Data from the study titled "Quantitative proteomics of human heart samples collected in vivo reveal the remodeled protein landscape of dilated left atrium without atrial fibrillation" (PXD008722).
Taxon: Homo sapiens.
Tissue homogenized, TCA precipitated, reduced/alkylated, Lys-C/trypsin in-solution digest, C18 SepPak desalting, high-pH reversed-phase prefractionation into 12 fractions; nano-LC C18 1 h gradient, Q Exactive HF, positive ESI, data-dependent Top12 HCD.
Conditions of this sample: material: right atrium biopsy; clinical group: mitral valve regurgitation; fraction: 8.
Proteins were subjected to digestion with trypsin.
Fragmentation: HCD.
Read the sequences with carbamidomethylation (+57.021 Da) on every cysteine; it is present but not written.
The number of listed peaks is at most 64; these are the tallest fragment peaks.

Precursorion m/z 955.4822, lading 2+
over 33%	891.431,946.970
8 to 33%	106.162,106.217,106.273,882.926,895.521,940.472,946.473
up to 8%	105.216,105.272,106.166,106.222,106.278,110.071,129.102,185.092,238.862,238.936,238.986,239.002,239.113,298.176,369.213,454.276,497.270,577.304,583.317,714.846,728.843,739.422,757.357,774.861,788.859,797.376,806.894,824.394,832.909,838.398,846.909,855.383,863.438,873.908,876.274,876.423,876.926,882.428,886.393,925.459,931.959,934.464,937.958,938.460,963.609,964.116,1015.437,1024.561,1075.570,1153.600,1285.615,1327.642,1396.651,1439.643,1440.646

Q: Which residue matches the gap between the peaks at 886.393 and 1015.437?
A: With a residue mass of 129.043, glutamate (E) matches the gap of 129.044.

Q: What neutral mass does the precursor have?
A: Result 1908.950 Da; calc: (m/z − 1.00728) × 2.

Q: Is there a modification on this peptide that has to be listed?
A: None to report.

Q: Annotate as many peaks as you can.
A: {"946.970": "precursor-NH3²⁺", "946.473": "precursor-H2O²⁺", "882.926": "b15²⁺ iso1", "895.521": "y7", "882.428": "b15²⁺", "788.859": "b13-NH3²⁺", "728.843": "b12²⁺", "454.276": "y4", "846.909": "b14²⁺", "838.398": "b14-NH3²⁺", "1015.437": "b9", "1327.642": "b11", "1024.561": "y8", "863.438": "y14²⁺", "1153.600": "y9", "757.357": "b7", "886.393": "b8", "797.376": "b13²⁺", "873.908": "b15-NH3²⁺", "298.176": "b3", "497.270": "b5", "739.422": "y6", "129.102": "y1-H2O", "369.213": "b4", "110.071": "Imm-H", "583.317": "y5", "185.092": "b2", "806.894": "y13²⁺", "577.304": "y9²⁺", "1440.646": "b12-NH3 iso1", "1439.643": "b12-NH3", "1396.651": "y11-NH3"}

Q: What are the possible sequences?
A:
- SPLAQMEEERREHVAK (confidence 0.99)

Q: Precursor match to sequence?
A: Theory gives m/z 955.4811; the error is then +1.2 ppm.

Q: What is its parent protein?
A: Septin-7 (SEPTIN7, Q16181), residues 334 to 349.